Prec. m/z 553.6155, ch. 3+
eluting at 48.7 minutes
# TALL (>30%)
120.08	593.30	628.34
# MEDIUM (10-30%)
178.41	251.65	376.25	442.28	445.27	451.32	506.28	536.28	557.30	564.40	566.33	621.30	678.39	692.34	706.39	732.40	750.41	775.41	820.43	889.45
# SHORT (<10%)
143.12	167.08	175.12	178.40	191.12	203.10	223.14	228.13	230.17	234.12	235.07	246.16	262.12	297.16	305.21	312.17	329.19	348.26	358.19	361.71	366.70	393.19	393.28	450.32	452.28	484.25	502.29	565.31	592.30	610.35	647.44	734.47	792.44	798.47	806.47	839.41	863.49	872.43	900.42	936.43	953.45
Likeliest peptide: [+304.2071]-AC[+57.0215]GLNFADLM[+15.9949]AR
Conf.: near certain, 99%
Formula: C64[13C]7H116N18[15N]2O21S2
Matched intensity: 67%
Backbone bonds with an ion: 11 of 11
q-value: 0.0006
From protein: Synaptic vesicle membrane protein VAT-1 homolog (VAT1, Q99536)
Position in protein: 85-96
Protein's organism: Homo sapiens
Observed mass: 1657.825 Da
Residues the ladder does not order: none
Explained peaks: 175.12 y1 | 246.16 y2 | 393.19 y3 | 506.28 y4 | 621.30 y5 | 692.34 y6 | 839.41 y7 | 953.45 y8 | 376.25 b1 | 536.28 b2 | 593.30 b3 | 706.39 b4 | 820.43 b5 | 329.19 y3-CH4SO | 442.28 y4-CH4SO | 557.30 y5-CH4SO | 628.34 y6-CH4SO | 775.41 y7-CH4SO | 889.45 y8-CH4SO | 936.43 y8-NH3 | 348.26 a1 | 565.31 a3 | 678.39 a4 | 792.44 a5 | 228.13 int(LN) | 234.12 int(NF-CO) | 262.12 int(NF) | 120.08 F immonium | 305.21 cleaved tag

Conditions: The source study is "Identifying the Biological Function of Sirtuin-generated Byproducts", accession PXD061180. The material is from Homo sapiens. Conditions of this sample: strain: HCT116; material: cell lysate; extract: soluble fraction after 48-58 °C heat gradient; multiplexed treatments: water control, O-acetyl-ADP-ribose, ADP-ribose, nicotinamide, NAD, AMP (1 mM each). Protease: trypsin. MS instrument: Orbitrap Fusion Lumos | fragmentation: HCD.